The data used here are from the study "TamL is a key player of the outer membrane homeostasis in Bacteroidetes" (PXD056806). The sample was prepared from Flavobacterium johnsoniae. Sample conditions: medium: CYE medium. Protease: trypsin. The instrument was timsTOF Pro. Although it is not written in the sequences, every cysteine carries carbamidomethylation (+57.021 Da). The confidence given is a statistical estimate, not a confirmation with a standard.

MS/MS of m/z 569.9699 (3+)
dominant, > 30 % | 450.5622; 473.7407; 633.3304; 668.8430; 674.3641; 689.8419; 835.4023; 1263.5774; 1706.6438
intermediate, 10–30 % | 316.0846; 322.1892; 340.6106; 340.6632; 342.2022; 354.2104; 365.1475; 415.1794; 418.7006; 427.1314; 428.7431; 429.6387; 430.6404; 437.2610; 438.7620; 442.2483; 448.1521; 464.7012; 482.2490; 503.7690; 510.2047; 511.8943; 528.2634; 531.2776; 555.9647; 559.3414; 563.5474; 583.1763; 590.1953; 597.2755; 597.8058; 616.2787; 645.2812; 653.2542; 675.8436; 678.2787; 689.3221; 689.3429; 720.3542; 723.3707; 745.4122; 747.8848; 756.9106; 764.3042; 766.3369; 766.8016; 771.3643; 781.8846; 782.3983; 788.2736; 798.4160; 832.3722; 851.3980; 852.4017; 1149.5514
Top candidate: ITRFDSDKADDLIAK - confident
Mods: none; Chemical formula: C74H122N20O26; Monoisotopic mass: 1706.8839 Da; Precursor error: +2.3 ppm; Matched intensity: 32%; Bonds covered: 7 of 14; Protein match: Topoisomerase-4 subunit A (SAMN05444388_105220, A0A1M5P390); Position in protein: 461-475; Species: Flavobacterium johnsoniae; Precursor neutral mass: 1706.888 Da
Annotation:
342.2022 → int. DLI
354.2104 → b3-NH3
415.1794 → int. ADDL
428.7431 → y8-NH3(2+)
437.2610 → y8(2+)
473.7407 → b8-NH3(2+)
482.2490 → b8(2+)
559.3414 → y5
633.3304 → b5
674.3641 → y6
689.3429 → b12(2+)
689.8419 → b12(2+) isotope
720.3542 → b6
745.4122 → y7
835.4023 → b7
1149.5514 → b10